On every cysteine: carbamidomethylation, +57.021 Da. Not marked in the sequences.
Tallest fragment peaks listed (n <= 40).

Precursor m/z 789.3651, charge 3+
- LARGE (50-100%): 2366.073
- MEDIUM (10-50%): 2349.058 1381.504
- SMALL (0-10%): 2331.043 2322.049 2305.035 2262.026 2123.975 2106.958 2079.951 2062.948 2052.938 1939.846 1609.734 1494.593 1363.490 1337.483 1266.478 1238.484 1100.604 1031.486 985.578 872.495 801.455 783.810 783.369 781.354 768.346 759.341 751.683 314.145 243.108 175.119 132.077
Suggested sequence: NQALNTDNYGHDLASVQALQR plus a calcium ion in place of two protons (+37.947 Da), site not determined
Confidence in the match: 40%
Annotated peaks: 175.119: y1 | 243.108: b2 | 314.145: b3 | 801.455: y7 | 872.495: y8 | 985.578: y9 | 1100.604: y10 | 1238.484: a11 | 1266.478: b11 | 1363.490: b12-H2O | 1381.504: b12 | 1494.593: b13 | 1939.846: y17 | 2052.938: y18 | 2106.958: y19-NH3 | 2123.975: y19 | 2366.073: precursor

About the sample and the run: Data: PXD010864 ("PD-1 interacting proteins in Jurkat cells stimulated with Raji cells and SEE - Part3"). Sample from Homo sapiens. The protease here was trypsin. The instrument was Orbitrap Fusion Lumos. These are deconvoluted peaks, so an ion of higher charge, the precursor included, can appear at its 1+ m/z.